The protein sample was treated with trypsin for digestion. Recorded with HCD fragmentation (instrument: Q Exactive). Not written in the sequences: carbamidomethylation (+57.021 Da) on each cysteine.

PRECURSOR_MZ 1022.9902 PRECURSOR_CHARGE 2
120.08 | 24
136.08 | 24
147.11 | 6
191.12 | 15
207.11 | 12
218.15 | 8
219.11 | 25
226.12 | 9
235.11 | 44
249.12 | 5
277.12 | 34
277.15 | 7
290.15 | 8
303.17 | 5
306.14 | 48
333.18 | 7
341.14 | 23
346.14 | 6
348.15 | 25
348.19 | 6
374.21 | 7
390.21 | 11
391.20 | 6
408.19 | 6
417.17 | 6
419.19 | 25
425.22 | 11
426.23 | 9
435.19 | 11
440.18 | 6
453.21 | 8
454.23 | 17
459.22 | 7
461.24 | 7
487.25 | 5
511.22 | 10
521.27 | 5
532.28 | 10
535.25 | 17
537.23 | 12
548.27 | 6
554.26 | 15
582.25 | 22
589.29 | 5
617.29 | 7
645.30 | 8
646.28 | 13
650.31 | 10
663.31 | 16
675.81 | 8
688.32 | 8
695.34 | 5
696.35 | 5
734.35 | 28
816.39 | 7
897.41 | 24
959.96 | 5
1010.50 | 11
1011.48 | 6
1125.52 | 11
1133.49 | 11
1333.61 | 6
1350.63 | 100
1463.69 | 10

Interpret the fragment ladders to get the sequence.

The 2+ precursor ion, m/z 1022.9902, has neutral mass 2043.966 Da.

y ions read from the C-terminal end; the starting point is water plus a proton (19.018):
y1 147.11: +128.09 = K
y2 218.15: +71.04 = A
y3 333.18: +115.03 = D
y(n) 535.25: +202.07 = a gap consistent with A + M, or D + S
y(n) 663.31: +128.06 = Q
y(n) 734.35: +71.04 = A
y(n) 897.41: +163.06 = Y
y(n) 1010.50: +113.09 = L/I
y(n) 1125.52: +115.02 = D
y(n) 1350.63: +225.11 = a gap consistent with P + Q
Mass difference, last y ion to MH+: 694.34 = a gap (residues unknown)

Here is the b series, read from the N-terminus and starting from a proton (1.007):
b2 235.11: +234.10 = a gap consistent with A + Y, or F + S, or H + P
b3 306.14: +71.03 = A
b4 453.21: +147.07 = F
b5 582.25: +129.04 = E
b6 695.34: +113.09 = L/I

From these steps alone: (234.10 Da)AFEL(225.11 Da)DLYAQ(202.07 Da)DAK. L stands for leucine or isoleucine, which have the same mass.

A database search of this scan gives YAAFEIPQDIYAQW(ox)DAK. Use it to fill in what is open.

YA accounts for the 234.10 gap (calc. 234.100).
PQ accounts for the 225.11 gap (calc. 225.111).
W(ox) accounts for the 202.07 gap (calc. 202.074).
Calculated mass 2043.958 Da; observed 2043.966 Da.

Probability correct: 0.90
Ions assigned:
imm(F): 120.08
imm(Y): 136.08
y1: 147.11
internal AF-28: 191.12
a2: 207.11
y2: 218.15
internal AF: 219.11
internal PQ: 226.12
b2: 235.11
internal FE-28: 249.12
internal FE: 277.12
internal IY: 277.15
internal AAF: 290.15
b3: 306.14
y3: 333.18
internal PQD: 341.14
internal AFE: 348.15
internal IYA: 348.19
internal AAFE: 419.19
a4: 425.22
b4: 453.21
internal IPQD: 454.23
internal AFEI: 461.24
internal FEIP: 487.25
y4: 535.25
y9-18^2+: 554.26
b5: 582.25
internal PQDIY: 617.29
y5-18: 645.30
y5-17: 646.28
y5: 663.31
y11^2+: 675.81
internal PQDIYA: 688.32
b6: 695.34
y6: 734.35
y7: 897.41
y8: 1010.50
y9: 1125.52
y11-17: 1333.61
y11: 1350.63